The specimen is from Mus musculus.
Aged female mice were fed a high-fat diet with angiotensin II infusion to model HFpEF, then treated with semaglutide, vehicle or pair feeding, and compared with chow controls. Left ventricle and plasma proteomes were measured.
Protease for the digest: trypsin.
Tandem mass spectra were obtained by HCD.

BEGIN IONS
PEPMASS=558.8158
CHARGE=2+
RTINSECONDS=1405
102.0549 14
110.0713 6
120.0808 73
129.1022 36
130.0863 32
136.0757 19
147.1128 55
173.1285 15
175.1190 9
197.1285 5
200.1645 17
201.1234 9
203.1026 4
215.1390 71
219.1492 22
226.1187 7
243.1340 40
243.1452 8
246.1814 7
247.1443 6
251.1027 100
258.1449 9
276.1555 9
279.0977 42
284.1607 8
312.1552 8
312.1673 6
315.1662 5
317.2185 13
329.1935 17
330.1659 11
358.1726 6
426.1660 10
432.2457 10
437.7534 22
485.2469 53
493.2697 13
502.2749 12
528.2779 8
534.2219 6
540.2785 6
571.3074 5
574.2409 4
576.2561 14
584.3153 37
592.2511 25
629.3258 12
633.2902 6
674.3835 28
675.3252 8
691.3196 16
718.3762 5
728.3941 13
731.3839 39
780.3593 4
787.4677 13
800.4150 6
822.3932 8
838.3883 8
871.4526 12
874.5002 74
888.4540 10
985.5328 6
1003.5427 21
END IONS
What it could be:
* LESLNKDAVK | 99%
Modified residues: none | Mass error: -1.4 ppm | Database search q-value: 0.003 | Protein: Pregnancy zone protein (Pzp, Q61838) | Residues: 1179-1188 | Protein's organism: Mus musculus | Precursor neutral mass: 1115.617 Da
Peak identities: 102.0549 Imm-E | 129.1022 y1-H2O | 130.0863 y1-NH3 | 147.1128 y1 | 215.1390 a2 | 243.1340 b2 | 246.1814 y2 | 312.1552 b3-H2O | 315.1662 internal SLN | 317.2185 y3 | 330.1659 b3 | 358.1726 internal NKD | 432.2457 y4 | 437.7534 y8++ | 493.2697 y9-H2O++ | 502.2749 y9++ | 674.3835 y6 | 787.4677 y7 | 800.4150 b7 | 871.4526 b8 | 874.5002 y8 | 985.5328 y9-H2O | 1003.5427 y9